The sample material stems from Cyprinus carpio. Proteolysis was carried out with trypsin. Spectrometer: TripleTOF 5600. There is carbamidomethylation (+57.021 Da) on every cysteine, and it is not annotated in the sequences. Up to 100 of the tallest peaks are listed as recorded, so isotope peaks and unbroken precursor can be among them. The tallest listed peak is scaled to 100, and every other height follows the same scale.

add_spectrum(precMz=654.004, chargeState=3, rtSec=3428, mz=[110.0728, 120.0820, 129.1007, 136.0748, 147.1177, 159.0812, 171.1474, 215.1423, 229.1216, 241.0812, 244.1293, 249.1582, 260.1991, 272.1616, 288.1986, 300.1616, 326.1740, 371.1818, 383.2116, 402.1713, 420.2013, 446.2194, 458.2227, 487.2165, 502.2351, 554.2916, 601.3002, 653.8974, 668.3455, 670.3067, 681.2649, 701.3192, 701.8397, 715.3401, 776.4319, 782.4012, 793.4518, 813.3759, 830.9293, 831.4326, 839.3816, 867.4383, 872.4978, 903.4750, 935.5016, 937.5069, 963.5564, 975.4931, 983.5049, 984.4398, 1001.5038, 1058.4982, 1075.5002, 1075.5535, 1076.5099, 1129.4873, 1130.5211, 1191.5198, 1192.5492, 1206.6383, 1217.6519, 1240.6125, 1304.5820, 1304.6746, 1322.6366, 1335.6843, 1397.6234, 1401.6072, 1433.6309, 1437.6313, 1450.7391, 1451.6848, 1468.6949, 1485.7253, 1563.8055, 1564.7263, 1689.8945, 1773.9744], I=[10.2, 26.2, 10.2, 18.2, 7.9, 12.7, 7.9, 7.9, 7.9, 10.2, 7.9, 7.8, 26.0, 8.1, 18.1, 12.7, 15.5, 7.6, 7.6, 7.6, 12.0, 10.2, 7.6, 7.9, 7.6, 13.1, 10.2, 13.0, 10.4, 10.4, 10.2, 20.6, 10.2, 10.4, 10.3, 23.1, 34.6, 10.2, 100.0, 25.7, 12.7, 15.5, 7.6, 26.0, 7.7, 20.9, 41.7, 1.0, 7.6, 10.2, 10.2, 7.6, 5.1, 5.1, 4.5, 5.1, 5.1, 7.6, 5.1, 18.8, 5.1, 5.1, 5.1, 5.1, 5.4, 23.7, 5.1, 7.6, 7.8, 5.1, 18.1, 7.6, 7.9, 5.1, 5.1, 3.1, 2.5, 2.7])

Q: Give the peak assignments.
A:
| m/z | ion |
|---|---|
| 830.9293 | y14²⁺ |
| 963.5564 | y8 |
| 793.4518 | y6 |
| 260.1991 | y2 |
| 831.4326 | y14²⁺ M+1 |
| 1335.6843 | y11 |
| 782.4012 | y13²⁺ |
| 1206.6383 | y10 |
| 136.0748 | imm Y |
| 668.3455 | y11²⁺ |
| 776.4319 | y6-NH3 |
| 129.1007 | y1-H2O |
| 272.1616 | a3 |
| 1563.8055 | y13 |

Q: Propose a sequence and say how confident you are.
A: DAIPLDENEGIYVRDIK
Confidence in the match: very strong